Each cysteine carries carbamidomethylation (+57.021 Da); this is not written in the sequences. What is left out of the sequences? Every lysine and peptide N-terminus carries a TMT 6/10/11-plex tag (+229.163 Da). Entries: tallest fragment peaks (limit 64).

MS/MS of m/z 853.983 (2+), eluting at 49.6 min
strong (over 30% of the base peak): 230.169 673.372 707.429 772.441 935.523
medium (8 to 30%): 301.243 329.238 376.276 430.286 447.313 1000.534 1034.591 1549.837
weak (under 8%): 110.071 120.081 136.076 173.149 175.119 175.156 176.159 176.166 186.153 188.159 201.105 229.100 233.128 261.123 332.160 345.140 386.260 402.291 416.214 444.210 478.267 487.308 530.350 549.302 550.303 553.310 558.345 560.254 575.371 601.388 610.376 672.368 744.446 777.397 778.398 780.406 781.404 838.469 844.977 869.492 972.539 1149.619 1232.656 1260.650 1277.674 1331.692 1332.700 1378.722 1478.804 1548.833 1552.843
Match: VTGADVPMPYAK - 99%
Molecular formula: C72[13C]8H129N15[15N]2O21S
Intensity explained: 87%
Cleavages seen: 11 of 11
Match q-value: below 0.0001
From protein: Pyruvate dehydrogenase E1 component subunit beta, mitochondrial (Pdhb, Q9D051)
Location: 325-336
Taxon: Mus musculus
Precursor neutral mass: 1705.951 Da
Fragment assignments: b5 = 673.372 | y4 = 707.429 | intact tag = 230.169 | y6 = 935.523 | b6 = 772.441 | y1 = 376.276 | b1 = 329.238 | y2 = 447.313 | a1 = 301.243 | b8 = 1000.534 | y7 = 1034.591 | b2 = 430.286 | b4 = 558.345 | b3 = 487.308 | y5 = 838.469 | b7 = 869.492 | a6 = 744.446 | y11 = 1378.722 | a4 = 530.350 | y10 = 1277.674 | a8 = 972.539 | int PM = 229.100 | y3 = 610.376 | int PYA = 332.160 | int TGAD = 345.140 | y8 = 1149.619 | int PY-CO = 233.128 | b10 = 1260.650 | int PY = 261.123 | int PM-CO = 201.105 | a2 = 402.291 | precursor-H2O(2+) = 844.977 | b11 13C = 1332.700 | int PMPYA = 560.254 | immonium Y = 136.076 | b11 = 1331.692 | a10 = 1232.656

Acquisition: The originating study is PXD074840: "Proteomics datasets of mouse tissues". The sample under study is from Mus musculus. Proteins were cut into peptides with trypsin. Fragmentation was carried out by HCD, with Orbitrap Exploris 240 as the instrument.